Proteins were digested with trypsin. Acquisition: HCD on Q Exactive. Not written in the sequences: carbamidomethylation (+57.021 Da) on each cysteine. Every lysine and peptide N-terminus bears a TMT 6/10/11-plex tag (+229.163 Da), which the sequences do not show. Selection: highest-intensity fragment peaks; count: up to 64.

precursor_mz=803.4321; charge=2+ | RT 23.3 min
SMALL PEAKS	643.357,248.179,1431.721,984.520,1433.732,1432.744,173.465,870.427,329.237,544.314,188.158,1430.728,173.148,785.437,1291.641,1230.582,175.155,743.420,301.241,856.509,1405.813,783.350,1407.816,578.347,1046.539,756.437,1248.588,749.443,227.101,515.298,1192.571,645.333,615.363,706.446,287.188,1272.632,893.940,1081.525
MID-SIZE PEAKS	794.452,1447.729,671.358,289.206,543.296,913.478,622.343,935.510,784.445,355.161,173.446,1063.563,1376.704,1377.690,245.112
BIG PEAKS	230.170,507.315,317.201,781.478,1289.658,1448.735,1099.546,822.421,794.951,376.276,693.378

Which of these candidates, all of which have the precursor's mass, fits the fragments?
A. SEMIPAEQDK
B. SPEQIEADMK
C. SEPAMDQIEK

(B)

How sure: 99%
Interpreted peaks: 227.101 (internal PE) | 230.170 (cleaved tag) | 289.206 (a1) | 317.201 (b1) | 355.161 (internal PEQ) | 376.276 (y1) | 507.315 (y2) | 515.298 (a3) | 543.296 (b3) | 622.343 (y3) | 643.357 (a4) | 645.333 (y9²⁺) | 671.358 (b4) | 693.378 (y4) | 784.445 (b5) | 822.421 (y5) | 913.478 (b6) | 935.510 (y6) | 984.520 (b7) | 1046.539 (y7-NH3) | 1063.563 (y7) | 1081.525 (b8-H2O) | 1099.546 (b8) | 1230.582 (b9) | 1272.632 (y9-NH3) | 1289.658 (y9)